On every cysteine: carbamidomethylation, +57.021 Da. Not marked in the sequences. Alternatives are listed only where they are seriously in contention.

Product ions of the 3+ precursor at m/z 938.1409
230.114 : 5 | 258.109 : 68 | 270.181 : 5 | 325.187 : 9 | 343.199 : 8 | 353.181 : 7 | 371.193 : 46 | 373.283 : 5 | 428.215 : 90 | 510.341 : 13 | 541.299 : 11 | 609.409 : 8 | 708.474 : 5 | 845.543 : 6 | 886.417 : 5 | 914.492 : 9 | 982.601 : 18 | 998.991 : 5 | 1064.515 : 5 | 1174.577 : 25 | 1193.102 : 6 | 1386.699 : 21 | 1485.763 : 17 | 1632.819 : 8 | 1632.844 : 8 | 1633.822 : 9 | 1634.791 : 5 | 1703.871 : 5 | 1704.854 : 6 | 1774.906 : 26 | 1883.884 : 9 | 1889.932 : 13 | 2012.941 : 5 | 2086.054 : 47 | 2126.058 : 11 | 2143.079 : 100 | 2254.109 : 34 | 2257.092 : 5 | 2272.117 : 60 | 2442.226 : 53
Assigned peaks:
mz,ion
373.28,y3
510.34,y4
609.41,y5
708.47,y6
845.54,y7
982.60,y8
1386.70,y11
1485.76,y12
1632.84,y13
1703.87,y14
1774.91,y15
1889.93,y16
2086.05,y18
2143.08,y19
2272.12,y20
1193.10,y21 2+
2442.23,y22
258.11,b2
371.19,b3
428.22,b4
541.30,b5
2126.06,y19-NH3
2254.11,y20-H2O
353.18,b3-H2O
230.11,a2
343.20,a3
270.18,int VLG
Call: [+43.0058]-DVLGIEGPVDAAFVCEDHHVVHIIK, 90%
Intensity explained: 87%
Bond coverage: 18 of 24
Taxon: Danio rerio

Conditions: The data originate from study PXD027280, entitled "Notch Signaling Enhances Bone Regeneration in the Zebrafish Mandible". Sample species: Danio rerio. Sample conditions: material: regenerating mandible tissue. Peptides were generated by digestion with trypsin. The experiment used Q Exactive HF as its mass spectrometer. Charge deconvolution was applied to those fragments whose charge was readable.